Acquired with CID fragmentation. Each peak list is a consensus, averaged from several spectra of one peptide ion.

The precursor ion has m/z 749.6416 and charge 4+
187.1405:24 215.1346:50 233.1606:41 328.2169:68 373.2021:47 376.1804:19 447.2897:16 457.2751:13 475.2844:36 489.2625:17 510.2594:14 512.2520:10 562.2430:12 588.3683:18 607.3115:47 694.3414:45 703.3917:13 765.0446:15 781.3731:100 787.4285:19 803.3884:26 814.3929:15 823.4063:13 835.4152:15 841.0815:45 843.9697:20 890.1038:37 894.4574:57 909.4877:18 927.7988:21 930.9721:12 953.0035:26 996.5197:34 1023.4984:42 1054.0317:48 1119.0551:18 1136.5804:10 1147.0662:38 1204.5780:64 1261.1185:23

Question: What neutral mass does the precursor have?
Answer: Evaluating 4 × (m/z − 1.00728) gives 2994.537 Da.

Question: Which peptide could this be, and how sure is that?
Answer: TLLFLDGEDSSMLRPLAIELSSPHPEK
How sure: 0.99
Also possible: none close

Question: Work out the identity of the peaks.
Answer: 187.1405 [a2]; 215.1346 [b2]; 328.2169 [b3]; 373.2021 [y3]; 376.1804 [FLD internal]; 447.2897 [a4]; 457.2751 [b4-H2O]; 475.2844 [b4]; 489.2625 [LFLD internal]; 510.2594 [y4]; 512.2520 [y9++]; 588.3683 [b5]; 607.3115 [y5]; 694.3414 [y6]; 703.3917 [b6]; 765.0446 [y21+++]; 781.3731 [y7]; 787.4285 [y14++]; 803.3884 [y22+++]; 841.0815 [y23+++]; 843.9697 [y15++]; 890.1038 [y24+++]; 894.4574 [y8]; 909.4877 [y16++]; 927.7988 [y25+++]; 953.0035 [y17++]; 996.5197 [y18++]; 1023.4984 [y9]; 1054.0317 [y19++]; 1136.5804 [y10]; 1147.0662 [y21++]; 1204.5780 [y22++]; 1261.1185 [y23++]

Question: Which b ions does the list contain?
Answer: b2, b3, b4, b5 and b6.

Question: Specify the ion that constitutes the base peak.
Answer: m/z: 781.3731 | Ion: y7 | Description: the last 7 residues (SSPHPEK), charge 1+

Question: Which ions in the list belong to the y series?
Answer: y3, y4, y5, y6, y7, y8, y9, y10, y14, y15, y16, y17, y18, y19, y21, y22, y23, y24 and y25.